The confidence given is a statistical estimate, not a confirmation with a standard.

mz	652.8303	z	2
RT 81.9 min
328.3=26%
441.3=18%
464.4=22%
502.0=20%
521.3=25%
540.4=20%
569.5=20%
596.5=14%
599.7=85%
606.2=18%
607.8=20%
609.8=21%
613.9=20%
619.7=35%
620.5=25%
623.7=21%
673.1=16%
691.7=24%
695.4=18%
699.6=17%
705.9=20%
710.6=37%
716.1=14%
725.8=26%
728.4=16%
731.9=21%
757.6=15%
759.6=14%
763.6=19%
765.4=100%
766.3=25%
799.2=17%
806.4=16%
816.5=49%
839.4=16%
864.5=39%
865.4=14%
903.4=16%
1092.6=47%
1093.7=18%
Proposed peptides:
- LVDLVEDMQSR (0.99)
Molecular formula: C54H93N15O20S
Monoisotopic mass: 1303.6442 Da
Precursor error: +1.4 ppm
Explained intensity: 34%
Stretches of unproven order: E6-D7, M8-R11
Matched peaks:
m/z 521.3: y4
m/z 765.4: y6
m/z 864.5: y7
m/z 1092.6: y9
m/z 596.5: y10++
m/z 328.3: b3
m/z 441.3: b4
m/z 540.4: b5
m/z 766.3: y6 isotope
m/z 865.4: y7 isotope
m/z 1093.7: y9 isotope

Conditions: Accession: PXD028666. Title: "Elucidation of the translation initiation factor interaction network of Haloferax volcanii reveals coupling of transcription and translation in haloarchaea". This one is from Haloferax volcanii. The sample: material: cytoplasmic extract, nickel affinity eluate; extract: His6-tag co-affinity isolation, tryptic digest. Digested with trypsin. MS2 spectra: CID, acquired on LTQ Orbitrap Velos. Expect fragment mass errors of up to 0.5 m/z.